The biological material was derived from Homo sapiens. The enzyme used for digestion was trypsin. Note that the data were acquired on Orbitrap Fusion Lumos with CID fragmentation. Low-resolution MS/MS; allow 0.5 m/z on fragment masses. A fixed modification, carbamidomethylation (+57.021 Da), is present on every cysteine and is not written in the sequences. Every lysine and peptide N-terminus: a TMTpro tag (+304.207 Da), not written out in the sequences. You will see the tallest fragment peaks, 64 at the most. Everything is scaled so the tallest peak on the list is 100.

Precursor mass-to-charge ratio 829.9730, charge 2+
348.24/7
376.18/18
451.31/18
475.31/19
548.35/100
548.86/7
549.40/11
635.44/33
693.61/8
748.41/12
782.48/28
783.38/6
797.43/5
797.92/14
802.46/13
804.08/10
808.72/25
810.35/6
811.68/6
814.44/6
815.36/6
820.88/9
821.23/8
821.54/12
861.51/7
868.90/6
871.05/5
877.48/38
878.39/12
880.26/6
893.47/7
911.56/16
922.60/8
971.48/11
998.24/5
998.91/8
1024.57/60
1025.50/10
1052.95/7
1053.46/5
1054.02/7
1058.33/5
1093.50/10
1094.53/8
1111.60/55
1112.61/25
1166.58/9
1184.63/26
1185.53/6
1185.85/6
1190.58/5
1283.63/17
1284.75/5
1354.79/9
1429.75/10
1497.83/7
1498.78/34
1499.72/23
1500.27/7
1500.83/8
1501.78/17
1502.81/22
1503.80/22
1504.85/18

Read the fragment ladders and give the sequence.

A precursor at m/z 829.9730 with charge 2+ means a neutral mass of 1657.931 Da.

The y series is read from the C-terminus and starts from water plus a proton (19.018):
y1 451.31: +432.29 = K(+304.21)
y2 548.35: +97.04 = P
y3 635.44: +87.09 = S
y4 782.48: +147.04 = F
y5 911.56: +129.08 = E
y6 1024.57: +113.01 = L/I
y7 1184.63: +160.06 = C(+57.02)
y8 1283.63: +99.00 = V
Step from the last y ion to MH+: 375.31 = A with the terminal +304.21

b series | from N-terminus | start H+ (1.007):
b1 376.18: +375.17 = A with the terminal +304.21
b2 475.31: +99.13 = V
b4 748.41: +273.10 = a gap that could be C(+57.02) + L/I, or S + W
b5 877.48: +129.07 = E
b7 1111.60: +234.12 = a gap that could be A + Y, or F + S, or H + P, or M(+15.99) + S
Remainder from the last b ion to MH+ minus water: 529.33 = a gap that could be K(+304.21) + P

The peptide comes out as AVCLEFSPK, calculated mass 1657.936 Da. Telling L from I takes more than these masses.

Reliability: 99%
Peak identities: y2 548.35, y6 1024.57, b7 1111.60, b5 877.48, y3 635.44, y4 782.48, y7 1184.63, b7 M+1 1112.61, b2 475.31, b1 376.18, y1 451.31, y8 1283.63, y5 911.56, b5 M+1 878.39, b4 748.41, b7-H2O 1093.50, y6 M+1 1025.50, y7-H2O 1166.58, parent-H2O(2+) 820.88, b7-H2O M+1 1094.53, y5-H2O 893.47, a1 348.24, y4 M+1 783.38, y7 M+1 1185.53, y8 M+1 1284.75, b8-H2O 1190.58